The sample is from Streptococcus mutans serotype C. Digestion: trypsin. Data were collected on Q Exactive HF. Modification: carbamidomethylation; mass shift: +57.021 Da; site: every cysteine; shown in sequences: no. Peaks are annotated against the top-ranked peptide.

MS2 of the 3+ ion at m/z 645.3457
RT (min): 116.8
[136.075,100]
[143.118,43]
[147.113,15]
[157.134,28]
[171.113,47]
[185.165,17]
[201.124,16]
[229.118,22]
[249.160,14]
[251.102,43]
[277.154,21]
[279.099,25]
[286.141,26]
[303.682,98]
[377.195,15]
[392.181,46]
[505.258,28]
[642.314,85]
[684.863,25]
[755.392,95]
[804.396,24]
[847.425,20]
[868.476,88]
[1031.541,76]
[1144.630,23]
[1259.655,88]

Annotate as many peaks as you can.
136.075: imm Y | 143.118: a(2) | 171.113: b(2) | 201.124: LD-CO internal | 229.118: LD internal | 249.160: YL-CO internal | 251.102: DY-CO internal | 277.154: YL internal | 279.099: DY internal | 286.141: GLD internal | 377.195: y(3) | 392.181: LDY internal | 505.258: y(4) | 642.314: y(5) | 755.392: y(6) | 868.476: y(7) | 1031.541: y(8) | 1144.630: y(9) | 1259.655: y(10)

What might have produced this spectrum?
LGLDYLDLYLLHQAMR
Probability correct: 0.99

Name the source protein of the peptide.
Aldo/keto reductase (IGS65_004610, A0AAX1K4W1), residues 100 to 115.

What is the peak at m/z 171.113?
The peak at m/z 171.113 is assigned to b(2), which represents the first 2 residues (LG), charge 1+.